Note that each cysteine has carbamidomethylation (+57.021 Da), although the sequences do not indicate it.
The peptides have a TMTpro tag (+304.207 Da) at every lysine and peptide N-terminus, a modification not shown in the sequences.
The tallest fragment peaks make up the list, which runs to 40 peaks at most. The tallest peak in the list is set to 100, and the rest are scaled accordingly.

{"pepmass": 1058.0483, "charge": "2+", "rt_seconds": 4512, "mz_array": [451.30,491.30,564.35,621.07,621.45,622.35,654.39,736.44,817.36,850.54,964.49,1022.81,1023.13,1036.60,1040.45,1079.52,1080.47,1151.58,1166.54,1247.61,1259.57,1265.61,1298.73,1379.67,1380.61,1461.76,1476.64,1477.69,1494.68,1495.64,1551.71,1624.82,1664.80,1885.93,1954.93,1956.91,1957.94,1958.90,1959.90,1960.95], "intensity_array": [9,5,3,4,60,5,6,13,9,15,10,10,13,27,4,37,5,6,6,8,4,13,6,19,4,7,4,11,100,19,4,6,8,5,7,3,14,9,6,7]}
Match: GEYYFDSVNDGLK, almost certain
PTMs: only the fixed ones
Calculated monoisotopic mass: 2114.0817 Da
Backbone bonds with an ion: 11 of 12
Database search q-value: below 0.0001
Protein match: SD-repeat containing protein B domain-containing protein (KY5_0206c, A0A291Q152)
Species: Streptomyces formicae
Fragment matches:
y1: 451.30
y2: 564.35
y3: 621.45
y4: 736.44
y5: 850.54
y7: 1036.60
y8: 1151.58
y9: 1298.73
y10: 1461.76
y11: 1624.82
b2: 491.30
b3: 654.39
b4: 817.36
b5: 964.49
b6: 1079.52
b7: 1166.54
b8: 1265.61
b9: 1379.67
b10: 1494.68
b11: 1551.71
b12: 1664.80
b8-H2O: 1247.61
b10-H2O: 1476.64
b10-NH3: 1477.69
y3 isotope: 622.35
b6 isotope: 1080.47
b9 isotope: 1380.61
b10 isotope: 1495.64

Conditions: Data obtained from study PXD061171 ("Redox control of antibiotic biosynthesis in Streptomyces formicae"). The sample was sourced from Streptomyces formicae. Digestion: trypsin. Spectra were recorded on Orbitrap Eclipse using CID fragmentation. Fragments were measured at unit resolution, so match them within 0.5 m/z.